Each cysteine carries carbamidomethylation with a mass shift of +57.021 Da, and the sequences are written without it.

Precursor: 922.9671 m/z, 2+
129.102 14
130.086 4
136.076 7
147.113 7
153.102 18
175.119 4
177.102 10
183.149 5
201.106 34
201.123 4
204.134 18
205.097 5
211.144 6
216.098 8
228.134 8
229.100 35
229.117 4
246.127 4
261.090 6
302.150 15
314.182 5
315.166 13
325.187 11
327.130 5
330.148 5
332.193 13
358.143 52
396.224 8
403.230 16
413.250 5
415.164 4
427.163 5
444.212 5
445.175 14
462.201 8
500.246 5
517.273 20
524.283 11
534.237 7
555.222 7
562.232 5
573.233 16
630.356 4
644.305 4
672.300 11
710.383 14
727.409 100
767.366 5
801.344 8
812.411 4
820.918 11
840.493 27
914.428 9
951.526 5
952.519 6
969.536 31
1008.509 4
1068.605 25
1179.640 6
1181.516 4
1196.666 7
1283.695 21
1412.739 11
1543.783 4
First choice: GFPMESQVELPLNAQGK, probability 99%
Modifications: none
Molecular formula: C81H129N21O26S
Calculated monoisotopic mass: 1843.9138 Da
Error: +3.1 ppm
Peak annotations:
727.409: y7
358.143: internal PME
229.100: internal PM
201.106: internal PM-CO
969.536: y9
840.493: y8
1068.605: y10
1283.695: y12
517.273: y5
204.134: y2
573.233: internal PMESQ
403.230: y4
302.150: b3
445.175: internal PMES
129.102: y1-H2O
710.383: y7-NH3
315.166: y3-NH3
332.193: y3
1412.739: y13
325.187: internal PLN
820.918: y15^2
524.283: internal PLNAQ
672.300: internal PMESQV
177.102: a2
396.224: internal PLNA
228.134: internal QV
216.098: internal SQ
1196.666: y11
534.237: a5
147.113: y1
1179.640: y11-NH3
211.144: internal LP
261.090: internal ME
314.182: y3-H2O
951.526: y9-H2O
444.212: internal ESQV
205.097: b2
562.232: b5
500.246: y5-NH3
183.149: internal LP-CO
812.411: y15-NH3^2
1543.783: y14
630.356: y6
130.086: y1-NH3
201.123: internal VE-CO
229.117: internal VE

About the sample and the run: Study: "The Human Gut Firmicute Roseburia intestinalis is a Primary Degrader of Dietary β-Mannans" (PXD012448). The sample material stems from Roseburia intestinalis L1-82. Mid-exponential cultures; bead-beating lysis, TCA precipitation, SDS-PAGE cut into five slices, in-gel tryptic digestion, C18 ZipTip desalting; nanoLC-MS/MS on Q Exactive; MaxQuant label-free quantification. The sample: strain: L1-82; genome: PRJNA30005; medium: YCFA with 0.5% glucose; time: mid-exponential phase. Proteolysis was carried out with trypsin. Instrument: Q Exactive (fragmentation by HCD).